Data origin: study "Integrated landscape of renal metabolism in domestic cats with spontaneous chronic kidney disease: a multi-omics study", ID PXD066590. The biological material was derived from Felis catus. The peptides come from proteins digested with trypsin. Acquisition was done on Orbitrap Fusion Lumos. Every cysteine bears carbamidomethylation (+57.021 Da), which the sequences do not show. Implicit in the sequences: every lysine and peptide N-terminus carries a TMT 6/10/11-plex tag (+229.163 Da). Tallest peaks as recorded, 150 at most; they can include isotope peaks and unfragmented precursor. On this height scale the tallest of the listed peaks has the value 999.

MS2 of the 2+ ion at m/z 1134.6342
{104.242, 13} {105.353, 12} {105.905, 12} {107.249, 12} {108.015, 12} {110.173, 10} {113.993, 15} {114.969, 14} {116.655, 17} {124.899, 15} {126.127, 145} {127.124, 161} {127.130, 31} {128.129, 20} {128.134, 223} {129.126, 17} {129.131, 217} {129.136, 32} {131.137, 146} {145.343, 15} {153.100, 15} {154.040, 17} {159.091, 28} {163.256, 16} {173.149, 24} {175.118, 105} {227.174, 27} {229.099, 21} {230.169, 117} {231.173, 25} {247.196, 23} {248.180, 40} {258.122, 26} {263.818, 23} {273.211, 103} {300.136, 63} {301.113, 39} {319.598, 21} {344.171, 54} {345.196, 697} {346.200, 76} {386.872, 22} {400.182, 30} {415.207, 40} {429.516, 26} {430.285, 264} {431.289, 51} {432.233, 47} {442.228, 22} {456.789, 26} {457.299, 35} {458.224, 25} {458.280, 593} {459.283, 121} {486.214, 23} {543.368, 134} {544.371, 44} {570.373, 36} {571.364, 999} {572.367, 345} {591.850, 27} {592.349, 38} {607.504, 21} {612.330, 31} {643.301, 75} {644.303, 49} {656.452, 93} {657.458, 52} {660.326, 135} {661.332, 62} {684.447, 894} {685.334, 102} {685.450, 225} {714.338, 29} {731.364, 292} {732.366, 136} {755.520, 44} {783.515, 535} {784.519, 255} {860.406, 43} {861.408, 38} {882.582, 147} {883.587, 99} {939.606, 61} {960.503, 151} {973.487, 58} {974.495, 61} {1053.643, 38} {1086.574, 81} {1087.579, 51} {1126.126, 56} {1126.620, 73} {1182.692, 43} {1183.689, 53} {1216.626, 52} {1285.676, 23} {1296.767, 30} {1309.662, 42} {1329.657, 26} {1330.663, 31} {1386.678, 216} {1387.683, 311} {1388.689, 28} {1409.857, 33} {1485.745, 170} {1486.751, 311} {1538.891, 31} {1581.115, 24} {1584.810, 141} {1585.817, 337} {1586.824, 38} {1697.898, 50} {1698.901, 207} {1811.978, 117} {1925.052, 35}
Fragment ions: 175.12 y_1 +R, 432.23 y_3 +AW, 660.33 y_5 +PM, 731.36 y_6 +A, 860.41 y_7 +E, 973.49 y_8 +I, 1086.57 y_9 +I, 1329.66 y_11 +NE, 1386.68 y_12 +G, 1485.75 y_13 +V, 1584.81 y_14 +V, 1697.90 y_15 +I, 345.20 b_1 +D, 458.28 b_2 +I, 571.36 b_3 +L, 684.45 b_4 +I, 783.52 b_5 +V, 882.58 b_6 +V, 939.61 b_7 +G, 1053.64 b_8 +N, 1182.69 b_9 +E, 344.17 y_2-NH3, 415.21 y_3-NH3, 643.30 y_5-NH3, 714.34 y_6-NH3, 685.33 y_12-NH3²⁺, 430.29 a_2, 543.37 a_3, 656.45 a_4, 755.52 a_5, 1126.13 parent-NH3²⁺, 227.17 IL internal, 229.10 PM internal, 258.12 AW internal, 300.14 APM internal, 301.11 GNE internal, 400.18 VGNE internal, 486.21 PMAW internal, 159.09 Imm-W, 230.17 intact tag, 126.13 reporter ion, 127.12 reporter ion, 127.13 reporter ion, 128.13 reporter ion, 128.13 reporter ion, 129.13 reporter ion, 129.13 reporter ion, 129.14 reporter ion, 131.14 reporter ion, 231.17 intact tag M+1, 346.20 b_1 M+1, 431.29 a_2 M+1, 459.28 b_2 M+1, 544.37 a_3 M+1, 572.37 b_3 M+1, 644.30 y_5-NH3 M+1, 657.46 a_4 M+1, 661.33 y_5 M+1, 685.45 b_4 M+1, 732.37 y_6 M+1, 784.52 b_5 M+1, 861.41 y_7 M+1, 883.59 b_6 M+1, 974.50 y_8 M+1, 1087.58 y_9 M+1, 1126.62 parent-NH3²⁺ M+1, 1183.69 b_9 M+1, 1330.66 y_11 M+1, 1387.68 y_12 M+1, 1388.69 y_12 M+2
Hits:
* DILIVVGNEIIEAPMAWR [99%]
Elemental formula: C101[13C]4H171N24[15N]O28S; Precursor neutral mass: 2267.254 Da; Order not shown by the fragments: P14-M15, A16-W17